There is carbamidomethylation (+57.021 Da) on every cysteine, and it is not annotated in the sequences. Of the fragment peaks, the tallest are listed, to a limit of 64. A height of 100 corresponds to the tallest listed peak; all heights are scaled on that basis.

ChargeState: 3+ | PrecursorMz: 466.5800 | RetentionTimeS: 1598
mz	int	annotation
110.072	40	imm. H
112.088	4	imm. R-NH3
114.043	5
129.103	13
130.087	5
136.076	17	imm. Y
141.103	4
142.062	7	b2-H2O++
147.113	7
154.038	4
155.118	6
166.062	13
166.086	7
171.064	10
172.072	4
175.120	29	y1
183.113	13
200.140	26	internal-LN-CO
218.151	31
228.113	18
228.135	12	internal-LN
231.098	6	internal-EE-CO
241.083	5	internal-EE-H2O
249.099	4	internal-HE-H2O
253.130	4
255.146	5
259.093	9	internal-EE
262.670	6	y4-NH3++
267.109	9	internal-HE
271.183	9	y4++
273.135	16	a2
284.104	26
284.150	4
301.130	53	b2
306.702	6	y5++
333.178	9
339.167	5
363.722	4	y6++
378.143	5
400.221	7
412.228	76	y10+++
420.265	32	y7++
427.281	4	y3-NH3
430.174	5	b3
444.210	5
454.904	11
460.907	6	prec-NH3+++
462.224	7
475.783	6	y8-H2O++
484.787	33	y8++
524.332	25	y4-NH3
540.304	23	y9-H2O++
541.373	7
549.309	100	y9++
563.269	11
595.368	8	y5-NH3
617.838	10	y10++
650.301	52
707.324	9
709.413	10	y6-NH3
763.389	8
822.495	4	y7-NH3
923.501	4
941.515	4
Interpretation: YHEELNAPIRR [probable]
Chemical formula: C61H96N20O18; Protein's organism: Homo sapiens; Precursor neutral mass: 1396.718 Da

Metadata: Source species: Homo sapiens. Which fragmentation method? HCD.